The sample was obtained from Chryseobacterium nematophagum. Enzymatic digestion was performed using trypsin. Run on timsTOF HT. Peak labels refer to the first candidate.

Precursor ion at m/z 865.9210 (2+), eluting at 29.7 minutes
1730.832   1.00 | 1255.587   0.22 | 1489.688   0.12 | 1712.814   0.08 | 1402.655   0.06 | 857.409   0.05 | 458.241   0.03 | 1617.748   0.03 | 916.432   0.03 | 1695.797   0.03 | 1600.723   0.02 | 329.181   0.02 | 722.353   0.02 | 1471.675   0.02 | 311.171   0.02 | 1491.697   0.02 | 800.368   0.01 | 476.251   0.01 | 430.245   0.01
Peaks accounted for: 311.171 -> b3-H2O; 329.181 -> b3; 458.241 -> b4-H2O; 476.251 -> b4; 722.353 -> y7; 800.368 -> y15-H2O++; 857.409 -> precursor-NH3++; 916.432 -> y9; 1255.587 -> y12; 1402.655 -> y13; 1471.675 -> y14-H2O; 1489.688 -> y14; 1600.723 -> y15-NH3; 1617.748 -> y15; 1730.832 -> precursor
Potential peptides:
#1 IQSFPNQGHTMNASAK: 0.90
Modified residues: none; Formula: C73H115N23O24S; Calculated monoisotopic mass: 1729.8206 Da; Precursor error: +4.0 ppm; Residues whose order the peaks leave open: P5-Q7, G8-H9, T10-K16